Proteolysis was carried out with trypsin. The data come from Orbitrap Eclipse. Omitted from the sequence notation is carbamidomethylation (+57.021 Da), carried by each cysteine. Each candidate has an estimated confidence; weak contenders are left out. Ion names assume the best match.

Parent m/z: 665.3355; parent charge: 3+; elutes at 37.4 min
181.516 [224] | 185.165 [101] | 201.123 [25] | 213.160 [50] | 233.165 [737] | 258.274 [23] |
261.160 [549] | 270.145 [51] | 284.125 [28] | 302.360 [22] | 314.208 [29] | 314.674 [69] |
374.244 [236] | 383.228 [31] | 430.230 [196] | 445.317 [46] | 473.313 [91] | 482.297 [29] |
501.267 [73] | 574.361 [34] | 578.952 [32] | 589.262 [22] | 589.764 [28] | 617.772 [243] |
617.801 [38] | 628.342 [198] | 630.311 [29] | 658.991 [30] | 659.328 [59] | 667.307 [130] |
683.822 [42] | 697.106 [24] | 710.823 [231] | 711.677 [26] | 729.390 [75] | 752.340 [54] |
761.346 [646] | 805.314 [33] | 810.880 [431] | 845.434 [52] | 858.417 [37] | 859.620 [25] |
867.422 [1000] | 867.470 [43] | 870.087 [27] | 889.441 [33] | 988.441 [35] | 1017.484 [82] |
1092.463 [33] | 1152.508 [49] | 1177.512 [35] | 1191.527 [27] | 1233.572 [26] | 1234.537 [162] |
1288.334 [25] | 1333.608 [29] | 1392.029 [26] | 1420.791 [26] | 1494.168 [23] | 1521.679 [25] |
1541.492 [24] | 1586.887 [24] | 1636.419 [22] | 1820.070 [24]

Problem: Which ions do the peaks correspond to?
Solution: 185.165 (int(LV-CO)) | 201.123 (int(VT)) | 213.160 (int(LV)) | 233.165 (a2) | 261.160 (b2) | 284.125 (int(PGE)) | 314.208 (int(LVT)) | 374.244 (b3) | 430.230 (y4) | 445.317 (a4) | 473.313 (b4) | 501.267 (y5) | 574.361 (b5) | 589.262 (y11^2+) | 589.764 (y11^2+ 13C) | 617.772 (y12^2+) | 630.311 (y6) | 659.328 (precursor-H2O^3+) | 667.307 (y13^2+) | 710.823 (y14^2+) | 752.340 (y15-H2O^2+) | 761.346 (y15^2+) | 810.880 (y16^2+) | 845.434 (y8) | 858.417 (y17-H2O^2+) | 867.422 (y17^2+) | 1017.484 (y10) | 1177.512 (y11) | 1234.537 (y12) | 1333.608 (y13) | 1521.679 (y15)

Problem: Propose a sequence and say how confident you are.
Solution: FILVTSVGCGDSKEAPGEK 0.99